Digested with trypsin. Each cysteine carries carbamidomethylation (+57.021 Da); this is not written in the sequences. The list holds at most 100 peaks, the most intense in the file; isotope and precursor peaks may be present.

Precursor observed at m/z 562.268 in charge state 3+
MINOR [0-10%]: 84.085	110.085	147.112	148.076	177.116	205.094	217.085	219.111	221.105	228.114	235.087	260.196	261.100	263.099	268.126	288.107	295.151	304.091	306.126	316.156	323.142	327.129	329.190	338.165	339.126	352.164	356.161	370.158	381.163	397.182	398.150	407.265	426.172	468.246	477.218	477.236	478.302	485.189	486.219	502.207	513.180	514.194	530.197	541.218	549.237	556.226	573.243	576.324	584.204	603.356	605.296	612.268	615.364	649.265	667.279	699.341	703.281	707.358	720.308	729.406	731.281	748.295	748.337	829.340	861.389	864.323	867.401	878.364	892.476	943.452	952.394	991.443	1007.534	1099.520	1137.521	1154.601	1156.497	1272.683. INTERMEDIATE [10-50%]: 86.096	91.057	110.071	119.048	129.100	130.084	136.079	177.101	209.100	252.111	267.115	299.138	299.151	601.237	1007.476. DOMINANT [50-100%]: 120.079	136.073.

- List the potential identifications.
  YYGFFDYNHAFIK, high, 99%

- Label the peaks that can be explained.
  136.073 = imm. Y, 120.079 = imm. F, 299.138 = a(2), 110.071 = imm. H, 86.096 = imm. L/I, 130.084 = y(1)-NH3, 1007.476 = y(8), 530.197 = int(DYNH), 147.112 = y(1), 478.302 = y(4), 260.196 = y(2), 615.364 = y(5), 729.406 = y(6), 407.265 = y(3), 327.129 = b(2), 356.161 = a(3), 352.164 = int(GFF), 892.476 = y(7), 1137.521 = y(9)-NH3